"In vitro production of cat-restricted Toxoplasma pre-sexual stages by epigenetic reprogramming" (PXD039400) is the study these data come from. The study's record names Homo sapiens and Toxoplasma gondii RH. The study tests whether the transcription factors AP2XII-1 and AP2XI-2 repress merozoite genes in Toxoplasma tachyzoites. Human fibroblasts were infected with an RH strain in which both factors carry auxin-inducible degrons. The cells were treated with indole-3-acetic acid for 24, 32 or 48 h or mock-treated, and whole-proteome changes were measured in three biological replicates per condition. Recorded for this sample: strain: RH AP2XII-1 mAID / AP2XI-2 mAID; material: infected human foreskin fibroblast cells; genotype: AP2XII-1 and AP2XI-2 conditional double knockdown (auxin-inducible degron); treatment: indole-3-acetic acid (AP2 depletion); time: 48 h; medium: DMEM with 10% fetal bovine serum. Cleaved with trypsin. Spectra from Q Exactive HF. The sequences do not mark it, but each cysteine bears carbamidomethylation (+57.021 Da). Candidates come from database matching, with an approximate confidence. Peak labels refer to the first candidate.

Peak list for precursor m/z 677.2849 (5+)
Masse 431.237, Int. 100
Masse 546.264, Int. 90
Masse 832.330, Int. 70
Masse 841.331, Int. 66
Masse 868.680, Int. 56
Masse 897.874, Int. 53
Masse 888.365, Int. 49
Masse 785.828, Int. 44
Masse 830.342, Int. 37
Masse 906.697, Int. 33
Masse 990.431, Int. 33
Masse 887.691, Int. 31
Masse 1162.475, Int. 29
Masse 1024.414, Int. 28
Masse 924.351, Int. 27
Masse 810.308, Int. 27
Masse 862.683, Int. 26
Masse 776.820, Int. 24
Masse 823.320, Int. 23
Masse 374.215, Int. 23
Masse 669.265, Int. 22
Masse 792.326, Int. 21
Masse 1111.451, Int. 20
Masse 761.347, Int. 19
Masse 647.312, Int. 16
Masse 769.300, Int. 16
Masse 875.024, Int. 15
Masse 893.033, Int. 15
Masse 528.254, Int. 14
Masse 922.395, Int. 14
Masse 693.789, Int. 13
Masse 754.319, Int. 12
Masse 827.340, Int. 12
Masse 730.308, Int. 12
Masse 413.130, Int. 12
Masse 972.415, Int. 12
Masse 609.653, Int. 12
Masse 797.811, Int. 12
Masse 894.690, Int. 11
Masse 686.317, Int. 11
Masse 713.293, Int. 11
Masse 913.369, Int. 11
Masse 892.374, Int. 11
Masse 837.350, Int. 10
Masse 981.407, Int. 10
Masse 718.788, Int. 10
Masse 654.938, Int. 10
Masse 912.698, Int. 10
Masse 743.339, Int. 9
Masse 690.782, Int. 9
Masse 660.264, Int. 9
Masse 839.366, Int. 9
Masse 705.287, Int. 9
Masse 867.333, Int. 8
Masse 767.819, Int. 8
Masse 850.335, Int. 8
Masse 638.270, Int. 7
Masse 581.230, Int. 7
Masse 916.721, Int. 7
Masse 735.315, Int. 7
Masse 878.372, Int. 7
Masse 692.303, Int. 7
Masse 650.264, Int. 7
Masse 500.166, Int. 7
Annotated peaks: 431.24 [y5] | 546.26 [y6] | 841.33 [b16-H2O²⁺] | 897.87 [b17-H2O²⁺] | 785.83 [y18²⁺] | 990.43 [y12] | 1162.48 [y14] | 776.82 [y18-H2O²⁺] | 374.22 [y4] | 669.27 [b12-H2O²⁺] | 647.31 [y7] | 769.30 [b14-H2O²⁺] | 528.25 [y6-H2O] | 693.79 [y16²⁺] | 413.13 [b4-H2O] | 972.42 [y12-H2O] | 797.81 [b15-H2O²⁺] | 686.32 [y8-H2O] | 912.70 [b28³⁺] | 743.34 [y9-H2O] | 850.34 [b16²⁺] | 581.23 [internal PSSHGN[Deamidated]] | 650.26 [y15²⁺] | 500.17 [b5-H2O]
Top hit: EGEDSTACDRPHAEGSLPSSHGN[Deamidated]GGDGGTDGGAAR (confidence 0.85) / other (confidence 0.15)
Mods: deamidation on N23 | Mass error: +2.9 ppm | Matched intensity: 47% | Backbone bonds with an ion: 10 of 34 | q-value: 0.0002 | Observed mass: 3381.388 Da | Order not shown by the fragments: E1-S16, P18-S19, G22-N23, G24-G28, G32-R35